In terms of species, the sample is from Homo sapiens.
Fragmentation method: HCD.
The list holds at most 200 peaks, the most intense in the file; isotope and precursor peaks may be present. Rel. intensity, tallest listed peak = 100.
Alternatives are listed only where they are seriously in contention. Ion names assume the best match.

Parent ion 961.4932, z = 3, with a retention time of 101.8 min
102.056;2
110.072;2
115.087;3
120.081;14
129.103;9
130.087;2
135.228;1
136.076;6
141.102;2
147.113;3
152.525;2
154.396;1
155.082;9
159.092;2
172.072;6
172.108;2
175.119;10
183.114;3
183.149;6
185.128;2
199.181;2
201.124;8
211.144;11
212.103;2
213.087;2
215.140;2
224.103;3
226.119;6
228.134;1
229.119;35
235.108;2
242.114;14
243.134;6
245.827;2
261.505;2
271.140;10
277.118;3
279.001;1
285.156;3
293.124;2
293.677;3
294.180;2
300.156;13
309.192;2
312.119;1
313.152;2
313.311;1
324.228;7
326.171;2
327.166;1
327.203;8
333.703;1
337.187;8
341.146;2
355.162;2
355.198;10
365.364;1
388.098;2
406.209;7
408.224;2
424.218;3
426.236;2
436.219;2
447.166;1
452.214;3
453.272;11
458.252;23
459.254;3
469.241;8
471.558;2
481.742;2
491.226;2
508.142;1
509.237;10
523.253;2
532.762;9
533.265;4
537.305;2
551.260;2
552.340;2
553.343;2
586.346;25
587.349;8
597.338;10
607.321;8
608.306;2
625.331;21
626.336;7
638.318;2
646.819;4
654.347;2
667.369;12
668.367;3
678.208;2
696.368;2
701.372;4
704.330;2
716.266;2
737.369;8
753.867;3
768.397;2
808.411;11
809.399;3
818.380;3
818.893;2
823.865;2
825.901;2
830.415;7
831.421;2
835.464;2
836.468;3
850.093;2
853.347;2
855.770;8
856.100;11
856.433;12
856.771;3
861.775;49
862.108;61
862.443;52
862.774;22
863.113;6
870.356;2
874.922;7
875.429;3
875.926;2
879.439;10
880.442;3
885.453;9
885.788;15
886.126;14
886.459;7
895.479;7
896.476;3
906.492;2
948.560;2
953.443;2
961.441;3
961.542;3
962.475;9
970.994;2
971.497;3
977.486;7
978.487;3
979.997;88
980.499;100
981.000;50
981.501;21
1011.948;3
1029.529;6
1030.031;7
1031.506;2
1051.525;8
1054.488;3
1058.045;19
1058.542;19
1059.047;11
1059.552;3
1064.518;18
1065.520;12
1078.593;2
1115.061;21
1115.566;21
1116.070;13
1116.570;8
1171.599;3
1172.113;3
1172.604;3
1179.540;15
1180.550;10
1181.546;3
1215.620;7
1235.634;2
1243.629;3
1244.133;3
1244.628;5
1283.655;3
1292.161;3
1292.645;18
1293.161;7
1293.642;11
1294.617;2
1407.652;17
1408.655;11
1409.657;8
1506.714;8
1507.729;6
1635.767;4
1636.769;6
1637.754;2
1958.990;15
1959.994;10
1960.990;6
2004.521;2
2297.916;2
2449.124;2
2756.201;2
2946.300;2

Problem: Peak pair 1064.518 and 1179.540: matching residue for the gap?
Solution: Subtraction gives 115.022, which matches the residue mass of aspartate (D) (115.027).

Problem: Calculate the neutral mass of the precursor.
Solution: M = (m/z − 1.00728) × 3 = 2881.458 Da.

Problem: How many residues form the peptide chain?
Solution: Peptide length = 26 residues.

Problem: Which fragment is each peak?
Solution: 175.119 -> y(1)+ +R, 458.252 -> y(3)+ +PW, 586.346 -> y(4)+ +K, 293.677 -> y(4)++, 701.372 -> y(5)+ +D, 830.415 -> y(6)+ +E, 977.486 -> y(7)+ +F, 1064.518 -> y(8)+ +S, 532.762 -> y(8)++, 1179.540 -> y(9)+ +D, 646.819 -> y(10)++ +L, 1407.652 -> y(11)+ +D, 704.330 -> y(11)++, 1506.714 -> y(12)+ +V, 753.867 -> y(12)++, 1635.767 -> y(13)+ +E, 818.380 -> y(13)++, 874.922 -> y(14)++ +L, 1958.990 -> y(16)+ +PL, 979.997 -> y(16)++, 1029.529 -> y(17)++ +V, 1058.045 -> y(18)++ +G, 1115.061 -> y(19)++ +N, 1171.599 -> y(20)++ +I, 1243.629 -> y(22)++ +GS, 1292.161 -> y(23)++ +P, 861.775 -> y(23)+++, 885.453 -> y(24)+++ +A, 229.119 -> b(2)+ +LD, 300.156 -> b(3)+ +A, 654.347 -> b(7)+, 768.397 -> b(8)+ +N, 970.994 -> y(16)-H2O++, 1283.655 -> y(23)-NH3++, 436.219 -> b(5)-H2O+, 523.253 -> b(6)-H2O+, 201.124 -> a(2)+, 155.082 -> int(PG), 172.072 -> int(NG), 183.149 -> int(PL-CO), 211.144 -> int(PL), 215.140 -> int(LE-CO), 224.103 -> int(PGS-H2O), 226.119 -> int(APG), 228.134 -> int(IN), 235.108 -> int(SF), 242.114 -> int(PGS), 243.134 -> int(LE), 271.140 -> int(NGV), 277.118 -> int(FE), 285.156 -> int(ING), 313.152 -> int(APGS), 324.228 -> int(PLL), 341.146 -> int(DAPG), 355.198 -> int(PGSI), 453.272 -> int(PLLE), 469.241 -> int(PGSIN), 552.340 -> int(PLLEV), 667.369 -> int(PLLEVD), 102.056 -> imm(E), 120.081 -> imm(F), 159.092 -> imm(W), 294.180 -> y(4)++ M+1, 459.254 -> y(3)+ M+1, 533.265 -> y(8)++ M+1, 587.349 -> y(4)+ M+1, 668.367 -> int(PLLEVD) M+1, 831.421 -> y(6)+ M+1, 862.108 -> y(23)+++ M+1, 862.443 -> y(23)+++ M+2, 862.774 -> y(23)+++ M+3, 875.429 -> y(14)++ M+1, 875.926 -> y(14)++ M+2, 885.788 -> y(24)+++ M+1, 886.126 -> y(24)+++ M+2, 886.459 -> y(24)+++ M+3, 971.497 -> y(16)-H2O++ M+1, 978.487 -> y(7)+ M+1, 980.499 -> y(16)++ M+1, 981.000 -> y(16)++ M+2, 981.501 -> y(16)++ M+3, 1030.031 -> y(17)++ M+1, 1058.542 -> y(18)++ M+1, 1059.047 -> y(18)++ M+2, 1059.552 -> y(18)++ M+3, 1065.520 -> y(8)+ M+1, 1115.566 -> y(19)++ M+1, 1116.070 -> y(19)++ M+2, 1116.570 -> y(19)++ M+3, 1180.550 -> y(9)+ M+1, 1181.546 -> y(9)+ M+2, 1244.133 -> y(22)++ M+1, 1244.628 -> y(22)++ M+2, 1408.655 -> y(11)+ M+1, 1409.657 -> y(11)+ M+2, 1507.729 -> y(12)+ M+1, 1636.769 -> y(13)+ M+1, 1959.994 -> y(16)+ M+1, 1960.990 -> y(16)+ M+2

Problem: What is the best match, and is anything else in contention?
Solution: LDAPGSINGVPLLEVDLDSFEDKPWR 99%